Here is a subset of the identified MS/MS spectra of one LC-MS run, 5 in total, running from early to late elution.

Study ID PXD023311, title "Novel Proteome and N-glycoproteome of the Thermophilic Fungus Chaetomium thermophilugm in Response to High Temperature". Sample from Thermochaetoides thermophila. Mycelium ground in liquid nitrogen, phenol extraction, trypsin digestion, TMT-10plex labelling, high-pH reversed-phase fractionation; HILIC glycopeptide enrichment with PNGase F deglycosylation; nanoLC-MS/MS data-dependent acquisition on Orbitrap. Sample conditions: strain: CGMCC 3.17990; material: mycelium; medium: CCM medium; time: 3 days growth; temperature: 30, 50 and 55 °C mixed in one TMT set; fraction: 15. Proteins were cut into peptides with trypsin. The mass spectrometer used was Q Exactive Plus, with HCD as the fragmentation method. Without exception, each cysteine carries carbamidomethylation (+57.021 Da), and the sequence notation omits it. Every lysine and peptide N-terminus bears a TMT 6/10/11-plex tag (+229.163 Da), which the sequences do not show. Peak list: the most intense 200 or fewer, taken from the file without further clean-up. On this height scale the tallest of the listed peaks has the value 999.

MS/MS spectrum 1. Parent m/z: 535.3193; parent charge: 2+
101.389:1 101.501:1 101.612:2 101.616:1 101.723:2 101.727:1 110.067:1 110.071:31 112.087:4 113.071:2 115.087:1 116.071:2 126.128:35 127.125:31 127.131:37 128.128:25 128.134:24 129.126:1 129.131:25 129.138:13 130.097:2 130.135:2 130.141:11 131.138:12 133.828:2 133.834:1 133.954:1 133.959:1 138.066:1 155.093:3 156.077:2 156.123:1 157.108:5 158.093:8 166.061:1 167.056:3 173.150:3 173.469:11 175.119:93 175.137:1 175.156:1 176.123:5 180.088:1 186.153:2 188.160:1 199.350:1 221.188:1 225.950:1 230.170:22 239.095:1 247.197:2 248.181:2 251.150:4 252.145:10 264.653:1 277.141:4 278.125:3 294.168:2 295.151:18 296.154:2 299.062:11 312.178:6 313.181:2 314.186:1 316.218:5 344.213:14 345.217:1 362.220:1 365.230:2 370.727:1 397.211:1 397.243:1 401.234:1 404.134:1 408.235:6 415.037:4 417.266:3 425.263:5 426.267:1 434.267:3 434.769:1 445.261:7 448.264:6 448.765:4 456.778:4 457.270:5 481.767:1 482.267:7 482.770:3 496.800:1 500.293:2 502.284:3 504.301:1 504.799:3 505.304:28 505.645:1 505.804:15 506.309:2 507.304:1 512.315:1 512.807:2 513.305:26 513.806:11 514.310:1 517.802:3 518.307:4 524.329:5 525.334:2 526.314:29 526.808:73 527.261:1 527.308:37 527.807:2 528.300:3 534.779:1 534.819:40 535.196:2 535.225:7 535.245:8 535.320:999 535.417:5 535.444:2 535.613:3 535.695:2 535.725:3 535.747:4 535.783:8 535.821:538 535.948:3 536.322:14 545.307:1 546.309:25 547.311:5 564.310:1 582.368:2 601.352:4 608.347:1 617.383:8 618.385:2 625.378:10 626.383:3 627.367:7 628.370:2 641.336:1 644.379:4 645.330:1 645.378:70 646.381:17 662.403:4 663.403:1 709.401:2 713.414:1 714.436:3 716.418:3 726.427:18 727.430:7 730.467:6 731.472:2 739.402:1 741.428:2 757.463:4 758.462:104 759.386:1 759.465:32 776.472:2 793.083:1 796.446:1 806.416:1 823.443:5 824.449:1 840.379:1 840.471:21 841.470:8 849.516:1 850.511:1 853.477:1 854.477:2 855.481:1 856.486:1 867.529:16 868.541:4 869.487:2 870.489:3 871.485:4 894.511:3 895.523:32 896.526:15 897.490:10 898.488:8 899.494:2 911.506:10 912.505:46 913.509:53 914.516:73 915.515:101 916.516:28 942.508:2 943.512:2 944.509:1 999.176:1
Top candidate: NTTVLHR
ID confidence: 99%
Mods: only the fixed ones
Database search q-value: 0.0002
Source protein: methylmalonate-semialdehyde dehydrogenase (CoA acylating) (CTHT_0053600, G0SBH5)
Position in protein: 149-155
Fragment ions: 175.119 y1 +R | 312.178 y2 +H | 425.263 y3 +L | 524.329 y4 +V | 625.378 y5 +T | 726.427 y6 +T | 344.213 b1 +N | 445.261 b2 +T | 546.309 b3 +T | 645.378 b4 +V | 758.462 b5 +L | 895.523 b6 +H | 448.264 b6^2+ | 157.108 y1-H2O | 158.093 y1-NH3 | 294.168 y2-H2O | 295.151 y2-NH3 | 408.235 y3-NH3 | 507.304 y4-NH3 | 608.347 y5-NH3 | 709.401 y6-NH3 | 528.300 b3-H2O | 627.367 b4-H2O | 741.428 b5-NH3 | 316.218 a1 | 417.266 a2 | 617.383 a4 | 730.467 a5 | 867.529 a6 | 526.314 parent-H2O^2+ | 526.808 parent-NH3^2+ | 535.320 parent^2+ | 251.150 LH internal | 110.071 imm H | 112.087 imm R-NH3 | 230.170 cleaved tag | 126.128 reporter ion | 127.125 reporter ion | 127.131 reporter ion | 128.128 reporter ion | 128.134 reporter ion | 129.126 reporter ion | 129.131 reporter ion | 129.138 reporter ion | 130.135 reporter ion | 130.141 reporter ion | 131.138 reporter ion | 176.123 y1 13C | 296.154 y2-NH3 13C | 313.181 y2 13C | 345.217 b1 13C | 426.267 y3 13C | 448.765 b6^2+ 13C | 525.334 y4 13C | 527.308 parent-NH3^2+ 13C | 527.807 parent-NH3^2+ 13C2 | 547.311 b3 13C | 618.385 a4 13C | 626.383 y5 13C | 628.370 b4-H2O 13C | 646.381 b4 13C | 727.430 y6 13C | 731.472 a5 13C | 759.465 b5 13C | 896.526 b6 13C

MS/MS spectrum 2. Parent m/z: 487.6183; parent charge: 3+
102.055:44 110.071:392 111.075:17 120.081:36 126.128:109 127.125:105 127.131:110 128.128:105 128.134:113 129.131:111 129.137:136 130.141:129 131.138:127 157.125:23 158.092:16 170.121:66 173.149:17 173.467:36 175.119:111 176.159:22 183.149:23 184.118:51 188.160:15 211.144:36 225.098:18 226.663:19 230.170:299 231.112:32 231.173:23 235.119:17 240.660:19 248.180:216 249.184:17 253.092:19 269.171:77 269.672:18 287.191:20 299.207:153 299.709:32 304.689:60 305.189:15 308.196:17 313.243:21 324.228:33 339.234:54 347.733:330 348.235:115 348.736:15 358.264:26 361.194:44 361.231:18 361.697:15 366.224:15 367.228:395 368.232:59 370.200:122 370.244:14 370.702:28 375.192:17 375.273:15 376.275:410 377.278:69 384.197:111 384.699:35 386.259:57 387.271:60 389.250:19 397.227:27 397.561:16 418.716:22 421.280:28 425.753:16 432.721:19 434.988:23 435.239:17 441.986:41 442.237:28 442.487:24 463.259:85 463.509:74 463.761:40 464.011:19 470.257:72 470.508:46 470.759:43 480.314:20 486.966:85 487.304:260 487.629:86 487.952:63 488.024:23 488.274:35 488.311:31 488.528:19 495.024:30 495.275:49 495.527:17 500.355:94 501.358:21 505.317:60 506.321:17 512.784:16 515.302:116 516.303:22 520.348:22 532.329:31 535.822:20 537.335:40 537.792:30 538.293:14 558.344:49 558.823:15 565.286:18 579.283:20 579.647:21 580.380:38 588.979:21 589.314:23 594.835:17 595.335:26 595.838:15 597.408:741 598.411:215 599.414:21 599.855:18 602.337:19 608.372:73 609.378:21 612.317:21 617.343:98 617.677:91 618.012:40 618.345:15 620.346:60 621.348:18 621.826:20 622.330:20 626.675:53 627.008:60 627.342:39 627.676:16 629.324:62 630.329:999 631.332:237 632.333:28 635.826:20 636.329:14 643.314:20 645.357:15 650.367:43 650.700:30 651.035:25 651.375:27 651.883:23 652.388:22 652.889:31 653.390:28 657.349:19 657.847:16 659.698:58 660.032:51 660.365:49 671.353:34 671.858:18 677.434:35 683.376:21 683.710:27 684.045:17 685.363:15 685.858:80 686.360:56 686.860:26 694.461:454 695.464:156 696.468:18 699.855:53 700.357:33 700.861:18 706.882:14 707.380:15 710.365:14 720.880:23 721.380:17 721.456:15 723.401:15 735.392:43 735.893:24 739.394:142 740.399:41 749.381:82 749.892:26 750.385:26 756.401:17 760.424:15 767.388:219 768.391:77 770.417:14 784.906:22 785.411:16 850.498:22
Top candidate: GVEDHPPLLVR
ID confidence: 99%
Mods: only the fixed ones
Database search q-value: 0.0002
Source protein: Putative phenylalanine protein (CTHT_0020200, G0S396)
Position in protein: 655-665
Fragment ions: 175.119 y1 +R | 387.271 y3 +LV | 500.355 y4 +L | 597.408 y5 +P | 299.207 y5^2+ | 694.461 y6 +P | 347.733 y6^2+ | 287.191 b1 +G | 386.259 b2 +V | 515.302 b3 +E | 630.329 b4 +D | 767.388 b5 +H | 384.197 b5^2+ | 432.721 b6^2+ +P | 537.792 b8^2+ +PL | 158.092 y1-NH3 | 370.244 y3-NH3 | 580.380 y5-NH3 | 677.434 y6-NH3 | 612.317 b4-H2O | 749.381 b5-H2O | 375.192 b5-H2O^2+ | 358.264 a2 | 602.337 a4 | 739.394 a5 | 183.149 PL-CO internal | 211.144 PL internal | 225.098 DH-CO internal | 235.119 HP internal | 253.092 DH internal | 308.196 PPL internal | 324.228 PLL internal | 421.280 PPLL internal | 520.348 PPLLV internal | 102.055 imm E | 110.071 imm H | 230.170 cleaved tag | 126.128 reporter ion | 127.125 reporter ion | 127.131 reporter ion | 128.128 reporter ion | 128.134 reporter ion | 129.131 reporter ion | 129.137 reporter ion | 130.141 reporter ion | 131.138 reporter ion | 111.075 imm H 13C | 231.173 cleaved tag 13C | 299.709 y5^2+ 13C | 348.235 y6^2+ 13C | 348.736 y6^2+ 13C2 | 384.699 b5^2+ 13C | 501.358 y4 13C | 516.303 b3 13C | 538.293 b8^2+ 13C | 598.411 y5 13C | 599.414 y5 13C2 | 631.332 b4 13C | 632.333 b4 13C2 | 695.464 y6 13C | 696.468 y6 13C2 | 740.399 a5 13C | 750.385 b5-H2O 13C | 768.391 b5 13C

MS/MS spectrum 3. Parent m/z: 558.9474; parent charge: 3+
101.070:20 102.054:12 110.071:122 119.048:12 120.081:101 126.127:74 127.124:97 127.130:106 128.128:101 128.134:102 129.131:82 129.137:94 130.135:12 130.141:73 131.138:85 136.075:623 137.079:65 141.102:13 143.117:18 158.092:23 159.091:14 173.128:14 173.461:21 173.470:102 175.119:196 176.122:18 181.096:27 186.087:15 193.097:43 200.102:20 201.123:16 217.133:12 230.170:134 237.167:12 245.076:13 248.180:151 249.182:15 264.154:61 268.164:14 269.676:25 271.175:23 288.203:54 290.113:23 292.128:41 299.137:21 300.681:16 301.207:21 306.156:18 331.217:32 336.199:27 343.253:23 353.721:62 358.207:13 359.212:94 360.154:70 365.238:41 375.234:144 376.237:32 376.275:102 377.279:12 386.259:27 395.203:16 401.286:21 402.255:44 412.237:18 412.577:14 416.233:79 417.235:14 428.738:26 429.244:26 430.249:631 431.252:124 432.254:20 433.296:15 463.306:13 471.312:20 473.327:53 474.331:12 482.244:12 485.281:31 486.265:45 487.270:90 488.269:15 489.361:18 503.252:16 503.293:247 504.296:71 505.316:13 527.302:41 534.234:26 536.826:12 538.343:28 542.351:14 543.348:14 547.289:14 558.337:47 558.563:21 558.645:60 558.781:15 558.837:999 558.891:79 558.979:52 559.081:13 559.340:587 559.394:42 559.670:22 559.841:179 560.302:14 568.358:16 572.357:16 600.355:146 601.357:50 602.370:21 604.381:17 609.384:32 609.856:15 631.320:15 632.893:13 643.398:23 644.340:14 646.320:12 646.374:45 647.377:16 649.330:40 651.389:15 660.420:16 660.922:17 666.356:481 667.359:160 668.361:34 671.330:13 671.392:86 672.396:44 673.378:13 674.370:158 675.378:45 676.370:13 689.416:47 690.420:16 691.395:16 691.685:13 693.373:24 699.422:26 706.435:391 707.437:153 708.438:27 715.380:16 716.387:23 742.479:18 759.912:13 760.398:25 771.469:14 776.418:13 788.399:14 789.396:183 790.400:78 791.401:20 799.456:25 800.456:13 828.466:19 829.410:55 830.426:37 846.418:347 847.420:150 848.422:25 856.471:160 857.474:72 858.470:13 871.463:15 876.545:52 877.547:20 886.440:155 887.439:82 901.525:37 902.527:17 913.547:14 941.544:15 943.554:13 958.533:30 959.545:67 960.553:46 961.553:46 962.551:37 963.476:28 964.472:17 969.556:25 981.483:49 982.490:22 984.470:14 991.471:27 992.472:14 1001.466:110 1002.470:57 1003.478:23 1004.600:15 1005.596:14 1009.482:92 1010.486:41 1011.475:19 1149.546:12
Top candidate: EAPFDGYYQSIR
ID confidence: 99%
Mods: only the fixed ones
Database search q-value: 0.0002
Source protein: Crh-like protein (CTHT_0040700, G0SA20)
Position in protein: 234-245
Fragment ions: 175.119 y1 +R | 288.203 y2 +I | 375.234 y3 +S | 503.293 y4 +Q | 666.356 y5 +Y | 886.440 y7 +GY | 1001.466 y8 +D | 359.212 b1 +E | 430.249 b2 +A | 527.302 b3 +P | 674.370 b4 +F | 789.396 b5 +D | 846.418 b6 +G | 1009.482 b7 +Y | 158.092 y1-NH3 | 271.175 y2-NH3 | 358.207 y3-NH3 | 485.281 y4-H2O | 486.265 y4-NH3 | 649.330 y5-NH3 | 412.237 b2-H2O | 991.471 b7-H2O | 331.217 a1 | 402.255 a2 | 646.374 a4 | 981.483 a7 | 173.128 SI-CO internal | 201.123 SI internal | 292.128 YQ internal | 360.154 PFD internal | 101.070 imm Q | 102.054 imm E | 120.081 imm F | 136.075 imm Y | 230.170 cleaved tag | 126.127 reporter ion | 127.124 reporter ion | 127.130 reporter ion | 128.128 reporter ion | 128.134 reporter ion | 129.131 reporter ion | 129.137 reporter ion | 130.135 reporter ion | 130.141 reporter ion | 131.138 reporter ion | 137.079 imm Y 13C | 176.122 y1 13C | 376.237 y3 13C | 431.252 b2 13C | 432.254 b2 13C2 | 504.296 y4 13C | 647.377 a4 13C | 667.359 y5 13C | 668.361 y5 13C2 | 675.378 b4 13C | 790.400 b5 13C | 791.401 b5 13C2 | 847.420 b6 13C | 848.422 b6 13C2 | 887.439 y7 13C | 982.490 a7 13C | 992.472 b7-H2O 13C | 1002.470 y8 13C | 1003.478 y8 13C2 | 1010.486 b7 13C

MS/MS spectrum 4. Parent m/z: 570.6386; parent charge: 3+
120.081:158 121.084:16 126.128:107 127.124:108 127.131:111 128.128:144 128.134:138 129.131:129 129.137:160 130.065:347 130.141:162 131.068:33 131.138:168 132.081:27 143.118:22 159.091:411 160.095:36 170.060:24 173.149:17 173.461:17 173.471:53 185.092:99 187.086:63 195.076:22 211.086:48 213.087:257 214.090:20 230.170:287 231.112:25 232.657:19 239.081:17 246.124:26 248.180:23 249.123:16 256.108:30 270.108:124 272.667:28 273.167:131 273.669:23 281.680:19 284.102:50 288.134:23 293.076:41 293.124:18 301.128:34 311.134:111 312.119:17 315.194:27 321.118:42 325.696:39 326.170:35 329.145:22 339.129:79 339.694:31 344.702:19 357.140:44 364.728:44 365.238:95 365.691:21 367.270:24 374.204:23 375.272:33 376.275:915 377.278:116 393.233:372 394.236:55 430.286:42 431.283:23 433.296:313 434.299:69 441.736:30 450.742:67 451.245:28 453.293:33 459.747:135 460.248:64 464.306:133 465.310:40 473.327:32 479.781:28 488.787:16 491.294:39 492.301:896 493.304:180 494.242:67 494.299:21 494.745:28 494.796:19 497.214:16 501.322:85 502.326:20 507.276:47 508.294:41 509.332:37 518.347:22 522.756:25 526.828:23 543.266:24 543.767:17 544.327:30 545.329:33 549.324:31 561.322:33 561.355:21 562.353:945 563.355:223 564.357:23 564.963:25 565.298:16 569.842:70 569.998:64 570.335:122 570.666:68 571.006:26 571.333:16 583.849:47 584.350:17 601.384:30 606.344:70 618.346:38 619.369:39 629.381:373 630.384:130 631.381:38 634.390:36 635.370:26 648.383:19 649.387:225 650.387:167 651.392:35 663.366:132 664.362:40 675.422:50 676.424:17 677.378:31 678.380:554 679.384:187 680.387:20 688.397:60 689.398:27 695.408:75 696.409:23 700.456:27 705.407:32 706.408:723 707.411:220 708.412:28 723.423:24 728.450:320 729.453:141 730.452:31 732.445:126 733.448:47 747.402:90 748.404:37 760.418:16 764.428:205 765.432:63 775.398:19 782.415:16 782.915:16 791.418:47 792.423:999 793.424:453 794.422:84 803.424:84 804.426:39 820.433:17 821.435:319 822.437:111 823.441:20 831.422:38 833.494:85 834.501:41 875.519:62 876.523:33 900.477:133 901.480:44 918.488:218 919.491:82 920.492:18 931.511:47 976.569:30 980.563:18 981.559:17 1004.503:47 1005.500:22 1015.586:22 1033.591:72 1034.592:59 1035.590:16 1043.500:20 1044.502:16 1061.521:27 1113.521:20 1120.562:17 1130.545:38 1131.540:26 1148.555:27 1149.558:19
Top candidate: YVWNPDGSWK
ID confidence: 99%
Mods: only the fixed ones
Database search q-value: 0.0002
Source protein: Rhodanese domain-containing protein (CTHT_0072010, G0SFT0)
Position in protein: 255-264
Fragment ions: 376.275 y1 +K | 562.353 y2 +W | 281.680 y2^2+ | 649.387 y3 +S | 706.408 y4 +G | 821.435 y5 +D | 918.488 y6 +P | 459.747 y6^2+ | 393.233 b1 +Y | 492.301 b2 +V | 678.380 b3 +W | 792.423 b4 +N | 1004.503 b6 +PD | 1061.521 b7 +G | 1148.555 b8 +S | 545.329 y2-NH3 | 273.167 y2-NH3^2+ | 688.397 y4-H2O | 344.702 y4-H2O^2+ | 803.424 y5-H2O | 900.477 y6-H2O | 450.742 y6-H2O^2+ | 775.398 b4-NH3 | 1130.545 b8-H2O | 365.238 a1 | 464.306 a2 | 764.428 a4 | 1120.562 a8 | 564.963 parent-NH3^3+ | 185.092 PD-CO internal | 213.087 PD internal | 270.108 PDG internal | 301.128 WN internal | 357.140 PDGS internal | 159.091 imm W | 230.170 cleaved tag | 126.128 reporter ion | 127.124 reporter ion | 127.131 reporter ion | 128.128 reporter ion | 128.134 reporter ion | 129.131 reporter ion | 129.137 reporter ion | 130.141 reporter ion | 131.138 reporter ion | 160.095 imm W 13C | 214.090 PD internal 13C | 273.669 y2-NH3^2+ 13C | 377.278 y1 13C | 394.236 b1 13C | 451.245 y6-H2O^2+ 13C | 460.248 y6^2+ 13C | 465.310 a2 13C | 493.304 b2 13C | 563.355 y2 13C | 564.357 y2 13C2 | 565.298 parent-NH3^3+ 13C | 650.387 y3 13C | 651.392 y3 13C2 | 679.384 b3 13C | 680.387 b3 13C2 | 689.398 y4-H2O 13C | 707.411 y4 13C | 708.412 y4 13C2 | 765.432 a4 13C | 793.424 b4 13C | 794.422 b4 13C2 | 804.426 y5-H2O 13C | 822.437 y5 13C | 823.441 y5 13C2 | 901.480 y6-H2O 13C | 919.491 y6 13C | 920.492 y6 13C2 | 1005.500 b6 13C | 1131.540 b8-H2O 13C | 1149.558 b8 13C

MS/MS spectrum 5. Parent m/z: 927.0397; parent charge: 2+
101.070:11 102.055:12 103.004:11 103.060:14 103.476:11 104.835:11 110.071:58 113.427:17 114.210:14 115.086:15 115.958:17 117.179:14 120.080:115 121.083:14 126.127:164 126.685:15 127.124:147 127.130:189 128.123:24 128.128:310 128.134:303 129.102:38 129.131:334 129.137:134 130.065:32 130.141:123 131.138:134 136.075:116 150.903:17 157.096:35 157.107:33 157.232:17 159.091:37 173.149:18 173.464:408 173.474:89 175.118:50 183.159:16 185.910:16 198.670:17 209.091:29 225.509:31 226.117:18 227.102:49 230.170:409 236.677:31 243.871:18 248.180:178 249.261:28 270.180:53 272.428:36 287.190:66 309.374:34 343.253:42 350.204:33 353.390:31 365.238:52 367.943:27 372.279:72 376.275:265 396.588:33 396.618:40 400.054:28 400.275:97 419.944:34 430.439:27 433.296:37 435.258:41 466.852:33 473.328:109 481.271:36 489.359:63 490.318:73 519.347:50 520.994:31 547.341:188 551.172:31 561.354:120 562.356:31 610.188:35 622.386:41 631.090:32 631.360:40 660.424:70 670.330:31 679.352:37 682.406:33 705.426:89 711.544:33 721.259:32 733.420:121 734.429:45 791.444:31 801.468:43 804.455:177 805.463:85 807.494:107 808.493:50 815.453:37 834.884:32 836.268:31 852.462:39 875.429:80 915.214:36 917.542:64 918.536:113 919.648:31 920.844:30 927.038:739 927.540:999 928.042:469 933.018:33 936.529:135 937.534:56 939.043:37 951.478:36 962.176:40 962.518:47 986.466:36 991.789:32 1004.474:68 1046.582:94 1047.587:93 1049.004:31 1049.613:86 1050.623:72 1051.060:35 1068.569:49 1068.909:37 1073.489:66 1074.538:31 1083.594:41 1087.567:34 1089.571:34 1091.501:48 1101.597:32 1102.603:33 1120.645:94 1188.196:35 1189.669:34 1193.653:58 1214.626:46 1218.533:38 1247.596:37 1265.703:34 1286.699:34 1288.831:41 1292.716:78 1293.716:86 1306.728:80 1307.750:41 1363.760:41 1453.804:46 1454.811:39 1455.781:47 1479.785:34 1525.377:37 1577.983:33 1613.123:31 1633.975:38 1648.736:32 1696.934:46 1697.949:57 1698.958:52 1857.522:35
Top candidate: GLFWALEFVANK
ID confidence: 99%
Mods: only the fixed ones
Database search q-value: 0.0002
Source protein: Aminotransferase-like protein (CTHT_0034100, G0S642)
Position in protein: 383-394
Fragment ions: 376.275 y1 +K | 490.318 y2 +N | 561.354 y3 +A | 660.424 y4 +V | 807.494 y5 +F | 936.529 y6 +E | 1049.613 y7 +L | 1120.645 y8 +A | 1306.728 y9 +W | 1453.804 y10 +F | 287.190 b1 +G | 400.275 b2 +L | 547.341 b3 +F | 733.420 b4 +W | 804.455 b5 +A | 917.542 b6 +L | 1046.582 b7 +E | 1193.653 b8 +F | 1292.716 b9 +V | 1363.760 b10 +A | 372.279 a2 | 519.347 a3 | 705.426 a4 | 927.038 parent^2+ | 102.055 imm E | 120.080 imm F | 159.091 imm W | 230.170 cleaved tag | 126.127 reporter ion | 127.124 reporter ion | 127.130 reporter ion | 128.123 reporter ion | 128.128 reporter ion | 128.134 reporter ion | 129.131 reporter ion | 129.137 reporter ion | 130.141 reporter ion | 131.138 reporter ion | 121.083 imm F 13C | 562.356 y3 13C | 734.429 b4 13C | 805.463 b5 13C | 808.493 y5 13C | 927.540 parent^2+ 13C | 928.042 parent^2+ 13C2 | 937.534 y6 13C | 1047.587 b7 13C | 1050.623 y7 13C | 1293.716 b9 13C | 1454.811 y10 13C